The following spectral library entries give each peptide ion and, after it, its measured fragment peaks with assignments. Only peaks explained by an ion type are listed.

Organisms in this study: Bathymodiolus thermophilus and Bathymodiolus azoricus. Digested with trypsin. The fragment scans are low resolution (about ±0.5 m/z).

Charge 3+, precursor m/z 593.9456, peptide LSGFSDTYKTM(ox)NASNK
    455.37/2 "y8^2"
    492.53/2 "b5"
    536.98/3 "y9^2"
    587.53/4 "y10^2"
    644.92/5 "y11^2"
    688.58/22 "y12^2"
    762.16/10 "y13^2"
    790.69/100 "y14^2"
    834.18/39 "y15^2"
Est. probability: 0.99

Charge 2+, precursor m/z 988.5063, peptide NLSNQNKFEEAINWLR
    474.35/12 "y3"
    588.48/59 "y4"
    701.55/22 "y5"
    772.51/47 "y6"
    831.48/32 "y13^2"
    875.18/100 "y14^2"
    901.51/39 "y7"
    929.58/11 "b8-17"
    931.76/23 "y15^2"
    979.50/20 "parent-18^2"
    1030.57/56 "y8"
    1031.50/12 "y8+i"
    1075.45/20 "b9"
    1177.59/81 "y9"
    1178.70/26 "y9+i"
    1187.58/10 "b10-17"
    1204.49/18 "b10"
    1275.52/10 "b11"
    1305.74/22 "y10"
    1306.65/11 "y10+i"
    1371.56/11 "b12-17"
    1388.53/13 "b12"
    1419.65/31 "y11"
    1420.75/11 "y11+i"
    1502.73/10 "b13"
Est. probability: 0.99

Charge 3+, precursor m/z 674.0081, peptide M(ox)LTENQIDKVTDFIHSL
    233.14/14 "a2"
    261.22/22 "b2"
    356.28/18 "y3"
    530.68/15 "y9^2"
    586.09/31 "b10-18^2"
    594.81/32 "b10^2"
    616.43/39 "y5"
    630.68/29 "b16^3"
    644.74/14 "y11^2"
    645.68/39 "b11^2"
    702.94/31 "b12^2"
    731.38/35 "y6"
    765.66/28 "y13^2"
    829.87/46 "y14^2"
    832.46/73 "y7"
    833.44/31 "y7+i"
    846.34/15 "b7"
    880.49/100 "y15^2"
    901.81/18 "b15^2"
    961.47/14 "b8"
Est. probability: 0.99